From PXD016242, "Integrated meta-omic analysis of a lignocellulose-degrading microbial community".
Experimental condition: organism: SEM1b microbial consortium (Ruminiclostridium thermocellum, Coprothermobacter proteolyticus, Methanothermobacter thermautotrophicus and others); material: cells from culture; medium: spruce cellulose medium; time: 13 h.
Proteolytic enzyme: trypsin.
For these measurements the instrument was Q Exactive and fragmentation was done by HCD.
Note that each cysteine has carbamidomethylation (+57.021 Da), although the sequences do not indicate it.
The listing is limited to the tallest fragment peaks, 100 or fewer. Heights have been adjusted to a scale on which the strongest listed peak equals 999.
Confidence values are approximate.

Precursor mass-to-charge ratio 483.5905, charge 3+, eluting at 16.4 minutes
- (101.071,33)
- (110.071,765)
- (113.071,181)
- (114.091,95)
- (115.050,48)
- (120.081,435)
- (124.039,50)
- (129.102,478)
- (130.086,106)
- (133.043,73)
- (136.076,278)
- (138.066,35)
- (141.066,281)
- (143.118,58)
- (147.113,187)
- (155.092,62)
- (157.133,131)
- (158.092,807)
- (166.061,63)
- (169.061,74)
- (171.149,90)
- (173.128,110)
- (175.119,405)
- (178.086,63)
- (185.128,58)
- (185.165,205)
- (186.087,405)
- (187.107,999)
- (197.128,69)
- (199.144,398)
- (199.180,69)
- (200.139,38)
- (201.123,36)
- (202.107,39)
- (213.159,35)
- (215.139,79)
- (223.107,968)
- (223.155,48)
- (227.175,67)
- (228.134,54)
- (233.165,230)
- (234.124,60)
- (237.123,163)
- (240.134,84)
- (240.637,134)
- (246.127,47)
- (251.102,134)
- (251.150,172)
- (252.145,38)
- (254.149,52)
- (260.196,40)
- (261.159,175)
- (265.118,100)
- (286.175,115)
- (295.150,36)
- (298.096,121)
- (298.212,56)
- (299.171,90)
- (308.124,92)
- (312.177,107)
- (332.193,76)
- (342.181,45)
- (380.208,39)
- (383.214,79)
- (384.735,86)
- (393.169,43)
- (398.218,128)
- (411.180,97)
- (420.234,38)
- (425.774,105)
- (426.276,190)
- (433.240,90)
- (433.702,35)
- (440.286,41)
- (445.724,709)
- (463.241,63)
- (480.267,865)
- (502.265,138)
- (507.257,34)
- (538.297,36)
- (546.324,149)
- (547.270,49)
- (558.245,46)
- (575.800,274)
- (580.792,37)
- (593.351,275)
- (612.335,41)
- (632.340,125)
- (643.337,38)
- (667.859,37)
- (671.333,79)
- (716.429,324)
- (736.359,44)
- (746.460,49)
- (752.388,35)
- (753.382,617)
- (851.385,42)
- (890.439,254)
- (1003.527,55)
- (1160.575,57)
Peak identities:
175.119: y1
312.177: y2
383.214: y3
480.267: y4
240.637: y4^2
593.351: y5
753.382: y6
890.439: y7
445.724: y7^2
1003.527: y8
502.265: y8^2
575.800: y9^2
632.340: y10^2
667.859: y11^2
186.087: b2
299.171: b3
295.150: y2-17
463.241: y4-17
736.359: y6-17
169.061: b2-17
158.092: a2
157.133: internal AI-28
185.128: internal AI
223.155: internal LH-28
233.165: internal IF-28
251.150: internal LH
261.159: internal IF
298.096: internal HC
398.218: internal FLH
411.180: internal LHC
558.245: internal FLHC
110.071: Imm-H
120.081: Imm-F
133.043: Imm-C(cam)
Peptide call: NAIFLHCLPAHR
Probability: 0.99
Alternatives: none found
PTMs: only the fixed ones | Chemical formula: C65H101N21O15S | Calculated monoisotopic mass: 1447.7507 Da | Precursor mass error: -0.7 ppm | Share of listed intensity explained: 50% | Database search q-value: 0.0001